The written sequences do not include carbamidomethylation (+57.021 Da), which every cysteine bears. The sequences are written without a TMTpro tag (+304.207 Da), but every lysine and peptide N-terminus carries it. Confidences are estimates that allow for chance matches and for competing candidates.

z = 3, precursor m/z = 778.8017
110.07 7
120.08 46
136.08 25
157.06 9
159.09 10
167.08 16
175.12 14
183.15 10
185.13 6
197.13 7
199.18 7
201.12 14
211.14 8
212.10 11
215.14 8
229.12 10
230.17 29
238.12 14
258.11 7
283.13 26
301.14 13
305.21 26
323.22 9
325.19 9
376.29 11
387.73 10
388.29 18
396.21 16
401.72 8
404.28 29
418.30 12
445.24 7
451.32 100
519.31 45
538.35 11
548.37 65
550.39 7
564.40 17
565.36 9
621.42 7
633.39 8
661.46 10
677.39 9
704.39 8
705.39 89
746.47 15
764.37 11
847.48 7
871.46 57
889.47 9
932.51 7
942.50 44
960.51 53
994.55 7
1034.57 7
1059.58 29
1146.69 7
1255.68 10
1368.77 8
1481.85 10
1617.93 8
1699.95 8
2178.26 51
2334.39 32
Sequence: VQALTTDISLIFAALK plus a sodium ion in place of a proton (+21.982 Da), site not determined, probability 40% or anything else, probability 60%
Measured neutral mass: 2333.383 Da
Peaks accounted for: 451.32 (y(1)) | 120.08 (F immonium) | 2334.39 (precursor) | 404.28 (b(1)) | 305.21 (cleaved tag) | 564.40 (y(2)) | 376.29 (a(1)) | 1481.85 (b(11)) | 1255.68 (b(9)) | 1699.95 (b(13)) | 1368.77 (b(10))

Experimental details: The analysed material came from Mus musculus. Sample conditions: material: chondrocytes; extract: total protein (unenriched); fraction: 02. The protein sample was treated with trypsin for digestion. Source instrument: Orbitrap Fusion Lumos.